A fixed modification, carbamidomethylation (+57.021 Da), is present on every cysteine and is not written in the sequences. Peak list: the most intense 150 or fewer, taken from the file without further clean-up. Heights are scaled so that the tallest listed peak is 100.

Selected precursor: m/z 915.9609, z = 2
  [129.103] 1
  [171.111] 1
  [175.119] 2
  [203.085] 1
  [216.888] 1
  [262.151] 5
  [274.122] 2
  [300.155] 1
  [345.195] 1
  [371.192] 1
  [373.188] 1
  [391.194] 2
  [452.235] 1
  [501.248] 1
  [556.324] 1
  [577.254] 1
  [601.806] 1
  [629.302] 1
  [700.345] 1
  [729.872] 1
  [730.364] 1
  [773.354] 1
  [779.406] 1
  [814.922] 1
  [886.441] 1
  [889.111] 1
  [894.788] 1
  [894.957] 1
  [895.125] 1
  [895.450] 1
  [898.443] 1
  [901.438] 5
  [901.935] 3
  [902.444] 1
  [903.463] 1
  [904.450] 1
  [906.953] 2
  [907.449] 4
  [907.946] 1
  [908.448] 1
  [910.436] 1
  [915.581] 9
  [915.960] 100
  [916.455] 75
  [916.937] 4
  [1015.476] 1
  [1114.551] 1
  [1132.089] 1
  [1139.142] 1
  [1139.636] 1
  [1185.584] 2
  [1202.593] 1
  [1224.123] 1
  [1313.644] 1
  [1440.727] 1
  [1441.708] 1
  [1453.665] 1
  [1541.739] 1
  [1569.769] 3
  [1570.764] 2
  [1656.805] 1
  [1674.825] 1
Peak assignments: 175.119 y1 +R | 262.151 y2 +S | 391.194 y3 +E | 577.254 y5 +GE | 903.463 y8 +LGR | 452.235 y8 2+ | 601.806 y11 2+ +AVE | 729.872 y13 2+ +QQ | 779.406 y14 2+ +V | 814.922 y15 2+ +A | 203.085 b2 +MA | 274.122 b3 +A | 373.188 b4 +V | 501.248 b5 +Q | 629.302 b6 +Q | 700.345 b7 +A | 1440.727 b14 | 1569.769 b15 +E | 1656.805 b16 +S | 773.354 y7-NH3 | 886.441 y8-NH3 | 1015.476 y9-NH3 | 1114.551 y10-NH3 | 1185.584 y11-NH3 | 1313.644 y12-NH3 | 1441.708 y13-NH3 | 910.436 b9-H2O | 345.195 a4 | 906.953 precursor-H2O 2+ | 907.449 precursor-NH3 2+ | 915.960 precursor 2+ | 171.111 int(AV) | 300.155 int(AVE) | 907.946 precursor-NH3 2+ isotope | 908.448 precursor-NH3 2+ 2nd isotope | 916.455 precursor 2+ isotope | 1570.764 b15 isotope
Match: MAAVQQAVELGRGEESR - near certain
Chemical formula: C74H127N25O27S
Monoisotopic mass: 1829.9054 Da
Explained intensity: 88%
Cleavages seen: 11 of 16
Protein: Putative 4-hydroxy-4-methyl-2-oxoglutarate aldolase (FRAAL4659, Q0RGT5)
Residues: 131-147
Taxon: Frankia alni
Order not shown by the fragments: M1-A2, V8-E9, L10-R12, G13-E14

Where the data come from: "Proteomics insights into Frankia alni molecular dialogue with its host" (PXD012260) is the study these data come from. The sample was prepared from Frankia alni ACN14a. Proteins briefly run into SDS-PAGE, excised as a single band, trypsin-digested; peptides analysed by nanoLC-MS/MS on a Q Exactive HF. Experimental condition: strain: ACN14a. Proteins were cut into peptides with trypsin.